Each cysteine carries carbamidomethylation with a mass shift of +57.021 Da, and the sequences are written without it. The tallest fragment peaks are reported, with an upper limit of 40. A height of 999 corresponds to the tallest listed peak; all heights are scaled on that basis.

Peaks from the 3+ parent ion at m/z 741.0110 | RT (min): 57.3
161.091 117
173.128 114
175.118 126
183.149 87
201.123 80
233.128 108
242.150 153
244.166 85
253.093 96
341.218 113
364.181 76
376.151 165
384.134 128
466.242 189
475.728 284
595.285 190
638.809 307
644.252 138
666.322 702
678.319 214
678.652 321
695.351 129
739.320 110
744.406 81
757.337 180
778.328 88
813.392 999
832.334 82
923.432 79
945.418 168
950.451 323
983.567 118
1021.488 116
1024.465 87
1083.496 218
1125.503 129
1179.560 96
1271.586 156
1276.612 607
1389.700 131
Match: TSPYDHMLPSAAHFAEYAGR (confidence 99%)
Molecular formula: C99H141N27O30S; Mass error: +2.4 ppm; Matched intensity: 79%; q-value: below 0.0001; Source protein: Sulfurtransferase (MPST, A0A6J2CXZ3); Residues: 92-111; Order taken from the database: T1-S2, P3-M7, S10-A11, Y17-G19
Peak assignments: a2+ 161.091; y1+ 175.118; internal-DH 253.093; internal-PYD 376.151; internal-DHM 384.134; y4+ 466.242; y8++ 475.728; y5+ 595.285; y12++ 638.809; internal-PYDHM 644.252; y6+ 666.322; y18+++ 678.319; y18+++ iso1 678.652; y13++ 695.351; internal-PYDHML 757.337; y7+ 813.392; b7+ 832.334; b8+ 945.418; y8+ 950.451; y9+ 1021.488; b9-H2O+ 1024.465; y11+ 1179.560; b12+ 1271.586; y12+ 1276.612; y13+ 1389.700

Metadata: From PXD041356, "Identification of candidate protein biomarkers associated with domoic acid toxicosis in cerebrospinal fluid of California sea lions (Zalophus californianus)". Organism(s): Zalophus californianus. Post-mortem CSF (100 µg protein) lysed in SDS/TEAB, reduced with DTT, alkylated with chloroacetamide, S-Trap trypsin digestion, C18 cleanup; nano-LC C18 65 min gradient on Orbitrap Fusion Lumos, positive mode, DDA with HCD. Sample conditions: material: cerebrospinal fluid; setting: stranded animals in rehabilitation, collected post-mortem. The enzyme used for digestion was trypsin. Instrument for these spectra: Orbitrap Fusion Lumos.